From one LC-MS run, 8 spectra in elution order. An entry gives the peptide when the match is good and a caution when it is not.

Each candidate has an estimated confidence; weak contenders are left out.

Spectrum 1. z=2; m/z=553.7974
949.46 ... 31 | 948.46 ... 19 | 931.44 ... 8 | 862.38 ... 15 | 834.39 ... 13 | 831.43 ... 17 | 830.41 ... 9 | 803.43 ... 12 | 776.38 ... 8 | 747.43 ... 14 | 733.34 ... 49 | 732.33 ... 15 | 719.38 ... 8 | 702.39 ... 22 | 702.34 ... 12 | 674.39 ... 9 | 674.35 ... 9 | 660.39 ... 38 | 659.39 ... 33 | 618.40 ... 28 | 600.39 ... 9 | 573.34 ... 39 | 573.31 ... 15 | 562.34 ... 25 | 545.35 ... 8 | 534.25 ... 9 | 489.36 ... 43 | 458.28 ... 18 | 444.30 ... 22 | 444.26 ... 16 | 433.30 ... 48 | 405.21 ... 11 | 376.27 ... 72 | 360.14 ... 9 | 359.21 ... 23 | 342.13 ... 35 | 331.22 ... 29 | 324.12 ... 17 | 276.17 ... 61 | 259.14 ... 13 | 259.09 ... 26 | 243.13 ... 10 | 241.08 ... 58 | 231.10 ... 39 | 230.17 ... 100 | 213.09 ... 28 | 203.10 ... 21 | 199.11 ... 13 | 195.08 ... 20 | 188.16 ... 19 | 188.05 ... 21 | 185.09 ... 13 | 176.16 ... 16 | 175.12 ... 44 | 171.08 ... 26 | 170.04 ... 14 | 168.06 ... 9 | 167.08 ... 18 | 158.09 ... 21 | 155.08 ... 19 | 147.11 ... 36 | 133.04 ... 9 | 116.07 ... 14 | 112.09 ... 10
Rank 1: (+229.16)-TLEEETR (firm)
PTMs: a TMT 6/10/11-plex tag on the N-terminus
Error: -1.4 ppm
Bond coverage: 6 of 6
Ion assignments:
whole tag	230.17
y2	276.17
y1	175.12
b3	573.34
internal EET-18	342.13
b1	331.22
b2	444.30
b4	702.39
y1-17	158.09
b5	831.43
y2-17	259.14
a5	803.43
y3	405.21
imm. R-17	112.09
internal EET	360.14
a4	674.39
y4	534.25
y6	776.38
a3	545.35

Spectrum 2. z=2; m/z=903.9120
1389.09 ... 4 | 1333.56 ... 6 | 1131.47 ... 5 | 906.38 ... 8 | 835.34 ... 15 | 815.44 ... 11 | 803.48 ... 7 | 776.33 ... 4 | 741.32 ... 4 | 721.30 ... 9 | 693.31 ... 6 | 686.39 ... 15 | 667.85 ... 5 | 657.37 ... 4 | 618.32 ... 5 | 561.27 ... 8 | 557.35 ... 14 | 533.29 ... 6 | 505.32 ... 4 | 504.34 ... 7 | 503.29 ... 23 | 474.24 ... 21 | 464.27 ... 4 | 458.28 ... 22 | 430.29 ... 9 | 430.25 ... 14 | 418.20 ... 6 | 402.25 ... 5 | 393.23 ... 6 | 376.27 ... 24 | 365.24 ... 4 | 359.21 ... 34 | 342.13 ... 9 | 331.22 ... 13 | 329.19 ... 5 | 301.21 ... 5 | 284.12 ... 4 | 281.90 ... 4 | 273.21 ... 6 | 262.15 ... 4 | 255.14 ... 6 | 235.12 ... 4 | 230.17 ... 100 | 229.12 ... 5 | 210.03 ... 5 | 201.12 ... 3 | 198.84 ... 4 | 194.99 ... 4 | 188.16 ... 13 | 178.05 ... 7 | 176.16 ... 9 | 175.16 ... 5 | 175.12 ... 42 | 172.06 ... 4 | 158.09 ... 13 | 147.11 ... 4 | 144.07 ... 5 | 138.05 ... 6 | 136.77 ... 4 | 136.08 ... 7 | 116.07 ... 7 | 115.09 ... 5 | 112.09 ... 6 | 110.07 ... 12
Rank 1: (+229.16)-EDSC(+57.02)NAGPEDIQSR (firm)
PTMs: a TMT 6/10/11-plex tag on the N-terminus and carbamidomethylation on C4
Error: +2.3 ppm
Bond coverage: 10 of 13
Ion assignments:
whole tag	230.17
y1	175.12
b1	359.21
y4	503.29
b2	474.24
b5	835.34
a1	331.22
y1-17	158.09
internal PED	342.13
b4	721.30
b3	561.27
b6	906.38
imm. R-17	112.09
a4	693.31
y5	618.32
internal GPE	284.12
y2	262.15

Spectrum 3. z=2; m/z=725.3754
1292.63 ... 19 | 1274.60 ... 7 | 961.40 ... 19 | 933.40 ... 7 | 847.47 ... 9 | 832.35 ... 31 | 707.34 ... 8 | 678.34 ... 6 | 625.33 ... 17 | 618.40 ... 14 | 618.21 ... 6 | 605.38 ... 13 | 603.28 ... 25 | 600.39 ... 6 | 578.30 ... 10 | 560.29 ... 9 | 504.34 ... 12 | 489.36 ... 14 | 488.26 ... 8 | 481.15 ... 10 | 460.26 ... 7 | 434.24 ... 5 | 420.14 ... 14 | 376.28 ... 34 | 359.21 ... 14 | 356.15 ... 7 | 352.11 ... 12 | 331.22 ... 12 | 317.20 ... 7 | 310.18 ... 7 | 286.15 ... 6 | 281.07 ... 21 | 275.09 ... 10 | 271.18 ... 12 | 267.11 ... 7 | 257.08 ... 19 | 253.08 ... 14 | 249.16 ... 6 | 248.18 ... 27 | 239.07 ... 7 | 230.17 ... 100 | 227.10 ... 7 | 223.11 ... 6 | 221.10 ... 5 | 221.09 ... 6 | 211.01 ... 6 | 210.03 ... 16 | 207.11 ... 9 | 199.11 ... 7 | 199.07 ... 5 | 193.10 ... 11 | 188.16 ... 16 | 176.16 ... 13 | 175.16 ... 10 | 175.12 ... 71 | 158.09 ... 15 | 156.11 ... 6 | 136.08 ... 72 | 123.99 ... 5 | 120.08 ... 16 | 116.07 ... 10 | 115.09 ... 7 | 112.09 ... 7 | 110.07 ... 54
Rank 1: (+229.16)-EEDNDEIK(+229.16) (firm)
PTMs: a TMT 6/10/11-plex tag on the N-terminus and a TMT 6/10/11-plex tag on K8
Error: -2.6 ppm
Bond coverage: 6 of 7
Ion assignments:
whole tag	230.17
y1	376.28
b5	832.35
b3	603.28
b6	961.40
y3	618.40
b1	359.21
y2	489.36
a1	331.22
y5	847.47
b2	488.26
a2	460.26
a6	933.40
y3-18	600.39

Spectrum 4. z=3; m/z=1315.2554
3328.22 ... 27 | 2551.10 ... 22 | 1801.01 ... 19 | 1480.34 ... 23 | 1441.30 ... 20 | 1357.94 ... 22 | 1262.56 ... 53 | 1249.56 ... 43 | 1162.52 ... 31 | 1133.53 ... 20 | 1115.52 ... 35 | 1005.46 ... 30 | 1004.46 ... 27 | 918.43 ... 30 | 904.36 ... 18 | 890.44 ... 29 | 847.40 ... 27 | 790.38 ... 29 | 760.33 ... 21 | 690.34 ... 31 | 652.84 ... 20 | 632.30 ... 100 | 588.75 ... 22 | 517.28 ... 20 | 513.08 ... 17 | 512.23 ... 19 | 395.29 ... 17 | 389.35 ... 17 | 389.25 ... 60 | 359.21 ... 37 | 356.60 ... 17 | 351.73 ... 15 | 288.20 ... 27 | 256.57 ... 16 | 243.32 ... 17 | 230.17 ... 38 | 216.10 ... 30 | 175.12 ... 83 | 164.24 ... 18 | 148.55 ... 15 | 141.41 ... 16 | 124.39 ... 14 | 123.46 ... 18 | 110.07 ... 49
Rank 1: (+229.16)-EASDGTGASQEPPTTDSQEAQSPGHSSAGQEGEDTLR (good)
PTMs: a TMT 6/10/11-plex tag on the N-terminus
Error: +0.4 ppm
Bond coverage: 16 of 36
Ion assignments:
b4	632.30
y1	175.12
y3	389.25
b11	1262.56
imm. H	110.07
y12	1249.56
whole tag	230.17
b1	359.21
b10-18	1115.52
y6	690.34
y11	1162.52
b9	1005.46
b8	918.43
internal SQ	216.10
b6	790.38
a8	890.44
b7	847.40
y9	1004.46
y2	288.20
b10	1133.53
b3	517.28
internal PPTTD	512.23

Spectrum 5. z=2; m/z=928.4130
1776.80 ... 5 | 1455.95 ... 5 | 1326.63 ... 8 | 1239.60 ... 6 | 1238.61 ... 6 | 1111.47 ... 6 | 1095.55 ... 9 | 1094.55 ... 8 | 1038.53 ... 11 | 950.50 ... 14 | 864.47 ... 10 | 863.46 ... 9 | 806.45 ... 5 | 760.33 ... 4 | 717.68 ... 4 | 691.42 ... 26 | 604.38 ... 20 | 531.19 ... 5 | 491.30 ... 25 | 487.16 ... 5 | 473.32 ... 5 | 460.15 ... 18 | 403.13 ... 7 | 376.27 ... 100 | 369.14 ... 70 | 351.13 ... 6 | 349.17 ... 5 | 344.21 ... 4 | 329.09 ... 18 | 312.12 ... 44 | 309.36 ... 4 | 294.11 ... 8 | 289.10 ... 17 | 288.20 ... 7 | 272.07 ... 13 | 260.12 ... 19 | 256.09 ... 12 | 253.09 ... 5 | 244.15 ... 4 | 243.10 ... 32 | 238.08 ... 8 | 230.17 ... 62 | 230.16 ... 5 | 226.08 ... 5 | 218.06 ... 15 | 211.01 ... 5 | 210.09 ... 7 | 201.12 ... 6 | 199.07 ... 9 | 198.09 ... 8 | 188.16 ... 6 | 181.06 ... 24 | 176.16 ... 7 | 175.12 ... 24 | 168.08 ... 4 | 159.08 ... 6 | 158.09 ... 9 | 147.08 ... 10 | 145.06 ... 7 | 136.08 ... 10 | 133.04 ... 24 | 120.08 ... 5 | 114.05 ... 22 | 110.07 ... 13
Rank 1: (+42.01)-AEC(+57.02)GASGSGSSGDSLDK(+229.16) (firm)
PTMs: acetylation on the N-terminus, carbamidomethylation on C3 and a TMT 6/10/11-plex tag on K17
Error: +0.5 ppm
Bond coverage: 14 of 16
Ion assignments:
y1	376.27
whole tag	230.17
b2	243.10
y4	691.42
y2	491.30
imm. C(cam)	133.04
b1	114.05
y3	604.38
b4	460.15
internal C(+57.02)GA	289.10
y7	950.50
y6+i	864.47
y9+i	1095.55
y6	863.46
y9	1094.55
b3	403.13
y11+i	1239.60
y11	1238.61
b5	531.19
y5	806.45

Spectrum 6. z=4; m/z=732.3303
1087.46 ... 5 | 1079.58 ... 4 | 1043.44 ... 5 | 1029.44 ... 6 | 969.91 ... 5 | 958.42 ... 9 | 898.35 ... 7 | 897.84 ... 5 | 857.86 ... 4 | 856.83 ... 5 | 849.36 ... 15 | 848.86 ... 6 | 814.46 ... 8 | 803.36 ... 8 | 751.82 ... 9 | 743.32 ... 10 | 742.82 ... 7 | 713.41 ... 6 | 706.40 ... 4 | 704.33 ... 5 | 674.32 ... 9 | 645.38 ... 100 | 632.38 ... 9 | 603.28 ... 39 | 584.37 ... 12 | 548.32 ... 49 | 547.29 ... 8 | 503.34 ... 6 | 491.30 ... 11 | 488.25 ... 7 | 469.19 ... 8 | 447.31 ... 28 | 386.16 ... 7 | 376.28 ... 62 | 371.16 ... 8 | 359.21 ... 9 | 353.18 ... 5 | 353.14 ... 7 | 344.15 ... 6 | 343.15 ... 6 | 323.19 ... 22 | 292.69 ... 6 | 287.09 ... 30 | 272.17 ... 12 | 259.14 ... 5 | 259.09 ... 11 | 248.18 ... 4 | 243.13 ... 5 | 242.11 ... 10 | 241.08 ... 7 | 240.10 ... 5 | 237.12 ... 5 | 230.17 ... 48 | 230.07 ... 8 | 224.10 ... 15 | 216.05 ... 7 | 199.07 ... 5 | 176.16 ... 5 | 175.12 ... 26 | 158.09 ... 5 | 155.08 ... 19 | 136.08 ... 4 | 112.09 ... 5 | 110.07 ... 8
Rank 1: (+229.16)-EEDEPEERSGDET(+79.97)PGSEVPGDK(+229.16) (fair); alternatively (+229.16)-EEDEPEERS(+79.97)GDETPGSEVPGDK(+229.16) (speculative)
Too few site-determining ions to place the modification firmly.
Ion assignments, assuming the first:
y4	645.38
y1	376.28
y3	548.32
whole tag	230.17
b3	603.28
y4^2	323.19
internal PG	155.08
internal PGS-18	224.10
y2	491.30
internal EE	259.09
internal PGS	242.11
b11-17^2	743.32
b1	359.21
b6	958.42
b11^2	751.82
internal PGSE	371.16
b13-17^2	898.35
internal EE-18	241.08
b2	488.25
b11-18^2	742.82
b13-18^2	897.84
b7	1087.46
imm. R-17	112.09
b13-98^2	857.86

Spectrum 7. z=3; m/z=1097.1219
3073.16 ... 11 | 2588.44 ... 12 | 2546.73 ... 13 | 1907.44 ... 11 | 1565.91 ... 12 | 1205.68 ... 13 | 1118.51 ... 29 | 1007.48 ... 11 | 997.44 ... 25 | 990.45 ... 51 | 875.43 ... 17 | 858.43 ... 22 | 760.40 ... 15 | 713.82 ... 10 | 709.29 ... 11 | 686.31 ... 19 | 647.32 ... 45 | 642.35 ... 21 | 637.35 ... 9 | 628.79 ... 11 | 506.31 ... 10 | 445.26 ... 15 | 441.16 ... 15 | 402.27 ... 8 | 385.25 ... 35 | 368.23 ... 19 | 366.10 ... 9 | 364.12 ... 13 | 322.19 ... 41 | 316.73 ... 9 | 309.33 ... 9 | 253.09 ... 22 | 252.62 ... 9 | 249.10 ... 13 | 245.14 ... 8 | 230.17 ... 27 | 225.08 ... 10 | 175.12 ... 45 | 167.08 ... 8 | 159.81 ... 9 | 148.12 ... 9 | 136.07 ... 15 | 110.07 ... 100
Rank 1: (+229.16)-SQSDLDDQHDY(+79.97)DSVASDEDTDQEPLR (tentative); alternatively (+229.16)-SQSDLDDQHDYDSVAS(+79.97)DEDTDQEPLR (speculative); alternatively (+229.16)-SQSDLDDQHDYDS(+79.97)VASDEDTDQEPLR (speculative)
Too few site-determining ions to place the modification firmly.
Ion assignments, assuming the first:
imm. H	110.07
b7	990.45
y1	175.12
b4	647.32
y3	385.25
b8	1118.51
whole tag	230.17
internal HD	253.09
y7	858.43
y5	642.35
y3-17	368.23
b6	875.43
b5	760.40
b2	445.26
imm. Y	136.07

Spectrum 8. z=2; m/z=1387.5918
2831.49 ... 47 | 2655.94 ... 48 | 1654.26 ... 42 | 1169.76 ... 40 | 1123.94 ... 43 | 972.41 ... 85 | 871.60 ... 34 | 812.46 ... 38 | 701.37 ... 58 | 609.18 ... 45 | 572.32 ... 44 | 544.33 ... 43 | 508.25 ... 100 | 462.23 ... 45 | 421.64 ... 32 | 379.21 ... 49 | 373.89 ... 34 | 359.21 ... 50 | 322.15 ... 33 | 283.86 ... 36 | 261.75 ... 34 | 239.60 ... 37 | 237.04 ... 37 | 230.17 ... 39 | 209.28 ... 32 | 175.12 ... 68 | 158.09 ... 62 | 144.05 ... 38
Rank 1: (+229.16)-ENVEYIEREES(+79.97)DGEYDEFGR (fair); alternatively (+229.16)-ENVEY(+79.97)IEREESDGEYDEFGR (speculative)
Too few site-determining ions to place the modification firmly.
Ion assignments, assuming the first:
y4	508.25
y8	972.41
y1	175.12
y1-17	158.09
b4	701.37
b1	359.21
y3	379.21
b3	572.32
a3	544.33
whole tag	230.17

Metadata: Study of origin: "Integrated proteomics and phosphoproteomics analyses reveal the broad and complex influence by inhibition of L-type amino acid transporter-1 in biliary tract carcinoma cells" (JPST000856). Source species: Homo sapiens. Conditions of this sample: strain: KKU-100; material: biliary tract cancer cells; extract: whole proteome. The proteins were cleaved with trypsin. Acquisition instrument: Q Exactive.